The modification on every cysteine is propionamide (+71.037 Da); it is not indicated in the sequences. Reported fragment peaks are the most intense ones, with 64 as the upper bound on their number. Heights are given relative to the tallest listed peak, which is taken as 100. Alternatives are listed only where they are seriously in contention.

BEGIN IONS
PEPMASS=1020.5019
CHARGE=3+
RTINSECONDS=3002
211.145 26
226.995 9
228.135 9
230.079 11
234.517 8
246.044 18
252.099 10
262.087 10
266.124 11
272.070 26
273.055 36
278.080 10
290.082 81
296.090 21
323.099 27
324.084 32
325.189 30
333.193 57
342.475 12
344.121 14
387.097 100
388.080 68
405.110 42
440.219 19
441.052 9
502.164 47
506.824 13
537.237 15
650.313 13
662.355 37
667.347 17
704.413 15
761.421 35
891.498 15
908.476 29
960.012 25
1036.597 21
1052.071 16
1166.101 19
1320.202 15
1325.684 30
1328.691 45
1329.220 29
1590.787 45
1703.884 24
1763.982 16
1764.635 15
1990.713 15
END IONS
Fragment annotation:
333.193,y2 +WK
662.355,y5 +SEL
761.421,y6 +V
1036.597,y8 +KF
1325.684,y11 +SSD
1590.787,y13 +HQ
1703.884,y14 +L
1166.101,y20++
290.082,b2 +[+27.9949]-NM[+15.9949]
405.110,b3 +D
502.164,b4 +P
272.070,b2-H2O
273.055,b2-NH3
387.097,b3-H2O
388.080,b3-NH3
262.087,a2
211.145,internal-PL
228.135,internal-LN
230.079,internal-ND
266.124,internal-HQ
325.189,internal-PLN
344.121,internal-NDN
440.219,internal-DPLN
667.347,internal-PLNDNI
Interpretation: [+27.9949]-NM[+15.9949]DPLNDNIATLLHQSSDKFVSELWK, probability 0.40
Neutral mass: 3058.484 Da

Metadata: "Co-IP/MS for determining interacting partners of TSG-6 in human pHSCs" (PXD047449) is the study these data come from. The sample originates from Homo sapiens. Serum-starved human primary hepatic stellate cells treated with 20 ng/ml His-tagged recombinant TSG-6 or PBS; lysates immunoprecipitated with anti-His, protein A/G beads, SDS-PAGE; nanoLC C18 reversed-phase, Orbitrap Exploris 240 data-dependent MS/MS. The proteins had been digested by trypsin. Ion dissociation was performed by HCD.